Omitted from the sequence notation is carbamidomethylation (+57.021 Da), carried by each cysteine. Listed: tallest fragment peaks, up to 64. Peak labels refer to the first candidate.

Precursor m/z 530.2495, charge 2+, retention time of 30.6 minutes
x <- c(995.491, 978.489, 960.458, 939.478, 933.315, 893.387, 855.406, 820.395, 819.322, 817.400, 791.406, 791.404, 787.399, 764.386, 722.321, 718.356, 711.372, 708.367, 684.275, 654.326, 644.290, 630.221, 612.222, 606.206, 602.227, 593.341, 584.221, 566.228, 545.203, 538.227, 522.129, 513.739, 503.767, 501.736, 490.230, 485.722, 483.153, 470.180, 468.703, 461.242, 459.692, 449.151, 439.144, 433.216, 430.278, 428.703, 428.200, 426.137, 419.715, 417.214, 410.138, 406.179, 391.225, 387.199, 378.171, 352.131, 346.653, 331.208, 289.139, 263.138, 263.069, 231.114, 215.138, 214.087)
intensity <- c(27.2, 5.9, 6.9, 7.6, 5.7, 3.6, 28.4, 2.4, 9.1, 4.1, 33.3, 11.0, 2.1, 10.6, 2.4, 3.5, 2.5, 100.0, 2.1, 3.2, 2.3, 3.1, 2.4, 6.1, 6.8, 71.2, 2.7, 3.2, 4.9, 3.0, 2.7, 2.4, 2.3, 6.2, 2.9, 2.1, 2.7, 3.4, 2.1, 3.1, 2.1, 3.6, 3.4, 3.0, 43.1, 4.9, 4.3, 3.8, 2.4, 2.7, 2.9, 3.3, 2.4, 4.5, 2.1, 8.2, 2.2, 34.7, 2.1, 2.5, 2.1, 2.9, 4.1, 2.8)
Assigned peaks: y6 708.367; y5 593.341; y4 430.278; y3 331.208; y7 855.406; y7-CH4SO 791.404; b3 352.131; a5 602.227; y8++ 501.736; y7++ 428.200; b4-H2O 449.151; b5 630.221; int FM(ox)D 410.138; int YV 263.138; b5-H2O 612.222; int M(ox)D 263.069
Suggested sequence: GFM(ox)DYVGVR
Certainty: firm
Calculated monoisotopic mass: 1058.4855 Da; Precursor error: -1.0 ppm; Matched intensity: 59%; Backbone bonds with an ion: 6 of 8; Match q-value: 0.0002; Protein: NAD-specific glutamate dehydrogenase GdhZ (gdhZ, A0A0H3C571); Position in protein: 288-296; Taxon: Caulobacter vibrioides; Neutral mass: 1058.484 Da; Residues whose order the peaks leave open: G7-R9

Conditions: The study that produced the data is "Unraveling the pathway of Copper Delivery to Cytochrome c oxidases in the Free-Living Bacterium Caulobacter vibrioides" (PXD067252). The specimen is from Caulobacter vibrioides NA1000. Sample conditions: strain: NA1000; material: whole cells. For digestion, trypsin was used. Run on timsTOF Pro.